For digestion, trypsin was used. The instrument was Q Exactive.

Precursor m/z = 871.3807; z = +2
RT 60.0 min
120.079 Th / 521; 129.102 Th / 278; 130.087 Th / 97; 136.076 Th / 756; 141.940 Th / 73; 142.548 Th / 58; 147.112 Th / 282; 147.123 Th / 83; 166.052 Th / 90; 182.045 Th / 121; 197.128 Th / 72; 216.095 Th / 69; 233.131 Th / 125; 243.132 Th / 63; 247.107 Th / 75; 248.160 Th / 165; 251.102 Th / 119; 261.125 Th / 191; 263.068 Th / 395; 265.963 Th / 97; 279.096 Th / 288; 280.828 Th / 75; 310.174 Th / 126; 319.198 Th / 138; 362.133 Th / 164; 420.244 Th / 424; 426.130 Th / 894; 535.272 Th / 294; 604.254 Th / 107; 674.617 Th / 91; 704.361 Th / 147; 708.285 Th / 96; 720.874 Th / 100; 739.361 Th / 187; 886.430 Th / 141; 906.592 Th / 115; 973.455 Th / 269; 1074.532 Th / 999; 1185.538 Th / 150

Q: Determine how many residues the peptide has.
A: Length: 15 residues.

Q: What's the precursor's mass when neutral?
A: It is 1740.747 Da, since (m/z − 1.00728) × 2 gives that value.

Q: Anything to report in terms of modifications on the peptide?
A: Yes, the peptide carries oxidation on M3.

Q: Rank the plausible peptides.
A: YDM(ox)LETSFGFDTATK
Est. probability: 99%

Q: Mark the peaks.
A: y1 at 147.112 | y2 at 248.160 | y3 at 319.198 | y4 at 420.244 | y5 at 535.272 | y7 at 739.361 | y8 at 886.430 | y9 at 973.455 | b2 at 279.096 | b3 at 426.130 | y1-H2O at 129.102 | y1-NH3 at 130.087 | y11-H2O at 1185.538 | b3-CH4SO at 362.133 | a2 at 251.102 | int(M(ox)L-CO) at 233.131 | int(LE) at 243.132 | int(M(ox)L) at 261.125 | int(DM(ox)) at 263.068 | Imm-F at 120.079 | Imm-Y at 136.076

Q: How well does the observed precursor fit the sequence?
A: Theoretical m/z = 871.3849, thus error = -4.8 ppm.

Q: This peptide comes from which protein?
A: Pyrophosphate--fructose 6-phosphate 1-phosphotransferase (pfp, A0AA87TFM1, Treponema medium), residues 210 to 224.